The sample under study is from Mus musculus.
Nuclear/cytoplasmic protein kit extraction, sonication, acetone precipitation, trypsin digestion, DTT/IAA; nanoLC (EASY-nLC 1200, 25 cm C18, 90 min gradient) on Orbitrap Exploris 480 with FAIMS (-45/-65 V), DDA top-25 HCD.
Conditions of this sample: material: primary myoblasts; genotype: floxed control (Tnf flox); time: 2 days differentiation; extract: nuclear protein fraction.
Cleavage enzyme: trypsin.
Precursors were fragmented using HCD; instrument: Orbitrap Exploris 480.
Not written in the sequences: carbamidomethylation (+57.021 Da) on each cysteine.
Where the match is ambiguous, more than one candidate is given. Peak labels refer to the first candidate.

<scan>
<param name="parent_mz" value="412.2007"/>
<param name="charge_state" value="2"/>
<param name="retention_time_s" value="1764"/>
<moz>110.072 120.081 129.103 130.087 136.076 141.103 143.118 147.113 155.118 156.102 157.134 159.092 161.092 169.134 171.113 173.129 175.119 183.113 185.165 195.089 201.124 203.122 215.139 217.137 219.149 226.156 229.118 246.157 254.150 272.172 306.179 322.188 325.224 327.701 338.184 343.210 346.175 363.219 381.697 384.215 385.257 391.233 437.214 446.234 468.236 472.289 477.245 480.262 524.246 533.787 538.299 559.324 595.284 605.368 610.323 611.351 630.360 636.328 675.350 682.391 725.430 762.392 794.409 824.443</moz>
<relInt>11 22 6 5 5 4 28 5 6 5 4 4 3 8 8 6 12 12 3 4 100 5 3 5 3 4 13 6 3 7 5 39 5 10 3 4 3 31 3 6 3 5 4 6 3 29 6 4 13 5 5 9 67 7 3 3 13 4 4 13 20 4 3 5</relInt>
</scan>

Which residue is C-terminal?
Arginine [R].

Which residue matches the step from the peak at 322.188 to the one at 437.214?
For a gap of 115.026, the match is aspartate (D), with residue mass 115.027.

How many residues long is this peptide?
Peptide length = 7 residues.

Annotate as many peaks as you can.
175.119,y1
322.188,y2
437.214,y3
524.246,y4
595.284,y5
229.118,b2
346.175,y6-NH3 2+
201.124,a2
120.081,Imm-F

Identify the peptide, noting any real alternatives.
DIASDFR (secure, 99%)
Another precursor seems to contribute: GLLEGHALAEAR, charge 3, m/z 412.90; its peaks: b2 171.113, y2 246.157, y4 446.234, y5 559.324, y6 630.360, y8 824.443